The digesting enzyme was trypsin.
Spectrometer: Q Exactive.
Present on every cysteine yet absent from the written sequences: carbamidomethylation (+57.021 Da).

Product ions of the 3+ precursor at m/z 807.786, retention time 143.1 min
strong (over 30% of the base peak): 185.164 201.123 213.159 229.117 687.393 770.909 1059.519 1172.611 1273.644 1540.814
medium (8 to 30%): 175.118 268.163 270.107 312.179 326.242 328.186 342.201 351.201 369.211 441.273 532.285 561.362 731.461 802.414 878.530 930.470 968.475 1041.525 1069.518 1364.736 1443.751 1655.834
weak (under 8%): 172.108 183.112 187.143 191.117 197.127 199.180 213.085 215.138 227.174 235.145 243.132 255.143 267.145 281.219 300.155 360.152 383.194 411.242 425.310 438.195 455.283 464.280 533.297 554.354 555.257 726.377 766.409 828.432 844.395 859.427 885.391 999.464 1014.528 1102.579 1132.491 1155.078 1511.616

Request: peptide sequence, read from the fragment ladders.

Precursor at m/z 807.786 and 3+, hence neutral mass 2420.336 Da.

Beginning at water plus a proton (19.018), read the y ions from the C-terminus:
y1 175.118: +156.100 = R
y2 312.179: +137.061 = H
y3 411.242: +99.063 = V
y5 687.393: +276.151 = a gap (could be L/I + Y, in either order)
y6 802.414: +115.021 = D
y7 930.470: +128.056 = Q
y8 1059.519: +129.049 = E
y9 1172.611: +113.092 = L/I
y10 1273.644: +101.033 = T
y12 1443.751: +170.107 = a gap (could be A + V, or G + L/I, in either order)
y13 1540.814: +97.063 = P
y14 1655.834: +115.020 = D
MH+ exceeds the last y ion by 765.51, corresponding to residues left unassigned

b ions, from the N-terminus, starting at a proton (1.007):
b2 213.159: +212.152 = a gap (could be L/I + V, in either order)
b3 326.242: +113.083 = L/I
b4 425.310: +99.068 = V
b5 554.354: +129.044 = E

The complement of y 1655.834 lies 212.16 from b 554.354: a gap (could be L/I + V, in either order)

What the steps support is [212.152 Da]LVE[212.16 Da]DP[170.107 Da]TLEQD[276.151 Da]VHR; they leave the rest open. Any L could be I.

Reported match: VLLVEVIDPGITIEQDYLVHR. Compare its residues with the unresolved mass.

VL weighs 212.152, for the gap of 212.152.
VI weighs 212.152, for the gap of 212.16.
GI weighs 170.106, for the gap of 170.107.
YL weighs 276.147, for the gap of 276.151.
Peptide mass: 2420.332 Da (calculated).

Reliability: secure
Matched peaks: 1273.64 is y10 | 213.16 is b2 | 1059.52 is y8 | 1540.81 is y13 | 185.16 is a2 | 770.91 is y13²⁺ | 229.12 is int VE | 1172.61 is y9 | 687.39 is y5 | 201.12 is int VE-CO | 326.24 is b3 | 1655.83 is y14 | 930.47 is y7 | 175.12 is y1 | 342.20 is int LVE | 1443.75 is y12 | 270.11 is int DPG | 268.16 is int PGI | 441.27 is int LVEV | 802.41 is y6 | 369.21 is int PGIT | 328.19 is int VEV | 312.18 is y2 | 1041.53 is y8-H2O | 199.18 is int LL-CO | 554.35 is b5 | 215.14 is int IT | 455.28 is int LLVE | 411.24 is y3 | 383.19 is int IDPG | 243.13 is int IE | 828.43 is y14²⁺ | 213.09 is int DP | 227.17 is int LL | 425.31 is b4 | 187.14 is int IT-CO | 197.13 is int IT-H2O